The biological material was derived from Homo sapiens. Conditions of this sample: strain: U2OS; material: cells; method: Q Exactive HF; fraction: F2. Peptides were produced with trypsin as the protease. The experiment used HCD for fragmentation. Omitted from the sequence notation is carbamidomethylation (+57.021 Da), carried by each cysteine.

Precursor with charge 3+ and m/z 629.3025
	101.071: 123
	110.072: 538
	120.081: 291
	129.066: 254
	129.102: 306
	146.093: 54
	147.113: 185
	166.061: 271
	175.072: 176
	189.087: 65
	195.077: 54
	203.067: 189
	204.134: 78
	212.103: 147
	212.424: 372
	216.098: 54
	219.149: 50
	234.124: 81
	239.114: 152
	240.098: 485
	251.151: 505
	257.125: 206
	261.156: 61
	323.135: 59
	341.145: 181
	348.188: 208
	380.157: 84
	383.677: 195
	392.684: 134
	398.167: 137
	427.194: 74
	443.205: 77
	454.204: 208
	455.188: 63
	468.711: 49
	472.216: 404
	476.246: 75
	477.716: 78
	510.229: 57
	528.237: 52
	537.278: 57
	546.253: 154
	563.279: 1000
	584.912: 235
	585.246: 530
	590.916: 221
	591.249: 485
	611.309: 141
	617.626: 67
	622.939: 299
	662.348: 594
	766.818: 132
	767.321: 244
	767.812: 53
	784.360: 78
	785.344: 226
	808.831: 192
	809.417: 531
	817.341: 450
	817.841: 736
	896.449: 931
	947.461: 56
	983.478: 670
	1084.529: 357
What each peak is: Q immonium at 101.071, F immonium at 120.081, y1-H2O at 129.102, y1 at 147.113, y2 at 261.156, y3 at 348.188, y4 at 476.246, y5-NH3 at 546.253, y5 at 563.279, y6 at 662.348, y7 at 809.417, y8 at 896.449, y9 at 983.478, y10 at 1084.529
Top hit: [+42.0106]-WSRDSKTSSFVSQSNK (0.90)
Chemical formula: C80H124N24O29
Theoretical neutral mass: 1884.8966 Da
Error: -5.8 ppm
Bond coverage: 10 of 15
Protein match: Polyglutamylase complex subunit TTLL1 (TTLL1, O95922)
Location: 160-175
Organism: Homo sapiens
Precursor neutral mass: 1884.886 Da